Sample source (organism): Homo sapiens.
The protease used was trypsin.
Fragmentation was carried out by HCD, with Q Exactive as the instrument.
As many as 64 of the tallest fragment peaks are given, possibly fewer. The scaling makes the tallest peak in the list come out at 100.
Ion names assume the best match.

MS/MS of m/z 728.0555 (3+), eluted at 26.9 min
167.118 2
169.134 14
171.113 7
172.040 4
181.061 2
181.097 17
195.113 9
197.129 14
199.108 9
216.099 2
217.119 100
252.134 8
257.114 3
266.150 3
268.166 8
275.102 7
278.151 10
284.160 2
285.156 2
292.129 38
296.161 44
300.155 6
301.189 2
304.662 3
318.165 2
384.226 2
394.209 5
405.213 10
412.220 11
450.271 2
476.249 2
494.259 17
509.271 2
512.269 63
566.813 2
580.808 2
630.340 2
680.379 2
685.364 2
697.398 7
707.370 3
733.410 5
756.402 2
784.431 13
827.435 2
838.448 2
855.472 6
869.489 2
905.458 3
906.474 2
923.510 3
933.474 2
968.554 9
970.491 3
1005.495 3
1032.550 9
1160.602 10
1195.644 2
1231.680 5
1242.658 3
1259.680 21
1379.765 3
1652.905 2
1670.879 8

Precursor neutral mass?
Result 2181.145 Da; calc: (m/z − 1.00728) × 3.

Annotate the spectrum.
{"PP-CO internal": 167.118, "VP-CO internal": 169.134, "PP internal": 195.113, "VP internal": 197.129, "y2-H2O": 199.108, "SQ internal": 216.099, "y2": 217.119, "PVS-H2O internal": 266.150, "b2-NH3": 275.102, "PPT-H2O internal": 278.151, "PVS internal": 284.160, "GVQ internal": 285.156, "b2": 292.129, "PPT internal": 296.161, "y3-H2O": 300.155, "y3": 318.165, "GVQV internal": 384.226, "b3": 405.213, "PVSQ internal": 412.220, "b4": 476.249, "y5-H2O": 494.259, "PVSQP internal": 509.271, "y5": 512.269, "b11++": 580.808, "b12++": 630.340, "b16-NH3++": 827.435, "y9-H2O": 905.458, "b9": 933.474, "b10": 1032.550, "b11": 1160.602, "y12-H2O": 1231.680, "b12-NH3": 1242.658, "b12": 1259.680, "b16": 1670.879}

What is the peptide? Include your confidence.
YQLASGQKGVQVPVSQPPTPT
Estimated confidence: 99%

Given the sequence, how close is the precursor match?
We calculate m/z 728.0549, so the error is +0.8 ppm.

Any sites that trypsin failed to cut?
1 altogether: after K8.

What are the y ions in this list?
y2, y3 and y5.